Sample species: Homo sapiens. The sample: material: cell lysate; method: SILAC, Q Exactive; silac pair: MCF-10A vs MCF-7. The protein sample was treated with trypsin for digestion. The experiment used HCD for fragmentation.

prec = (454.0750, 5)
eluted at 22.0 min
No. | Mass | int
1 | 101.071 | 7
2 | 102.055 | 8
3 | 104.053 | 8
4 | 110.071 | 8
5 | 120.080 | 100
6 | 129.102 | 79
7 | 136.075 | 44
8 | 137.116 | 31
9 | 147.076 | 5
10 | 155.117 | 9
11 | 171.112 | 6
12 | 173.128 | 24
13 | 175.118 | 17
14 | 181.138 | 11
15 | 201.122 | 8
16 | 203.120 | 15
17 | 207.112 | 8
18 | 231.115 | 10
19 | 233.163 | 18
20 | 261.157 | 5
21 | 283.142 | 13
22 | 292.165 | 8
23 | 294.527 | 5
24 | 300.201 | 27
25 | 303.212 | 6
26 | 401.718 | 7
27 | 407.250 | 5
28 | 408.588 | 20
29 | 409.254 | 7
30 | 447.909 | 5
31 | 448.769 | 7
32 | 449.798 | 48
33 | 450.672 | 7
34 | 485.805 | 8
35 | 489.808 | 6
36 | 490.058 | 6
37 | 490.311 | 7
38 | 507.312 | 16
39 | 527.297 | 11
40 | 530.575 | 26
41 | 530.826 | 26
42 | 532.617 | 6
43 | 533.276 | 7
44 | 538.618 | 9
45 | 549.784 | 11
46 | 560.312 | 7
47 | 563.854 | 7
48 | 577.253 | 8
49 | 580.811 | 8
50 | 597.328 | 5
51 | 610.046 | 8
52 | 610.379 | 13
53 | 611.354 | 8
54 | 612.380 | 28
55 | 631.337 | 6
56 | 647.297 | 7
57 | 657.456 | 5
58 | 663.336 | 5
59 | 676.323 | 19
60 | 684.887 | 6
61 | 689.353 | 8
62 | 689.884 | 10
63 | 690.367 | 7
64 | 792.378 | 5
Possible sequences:
1) FYKGKKYKPLDLRPKKTR - fairly confident, 90%
PTMs: none; Precursor mass error: -3.9 ppm; Intensity explained: 40%; From protein: Large ribosomal subunit protein uL29 (RPL35, P42766); Location: 72-89; Protein's organism: Homo sapiens; Observed mass: 2265.339 Da; Order taken from the database: F1-K3, G4-K8, L12-T17
Fragment matches: 120.080 is immonium F; 449.798 is y(7)(2+); 136.075 is immonium Y; 612.380 is y(10)(2+); 300.201 is y(7)(3+); 408.588 is y(10)(3+); 175.118 is y(1); 507.312 is y(8)(2+); 610.379 is y(15)(3+)+i; 283.142 is a(2); 610.046 is y(15)(3+); 450.672 is parent-NH3(5+); 563.854 is y(9)(2+); 684.887 is b(11)(2+)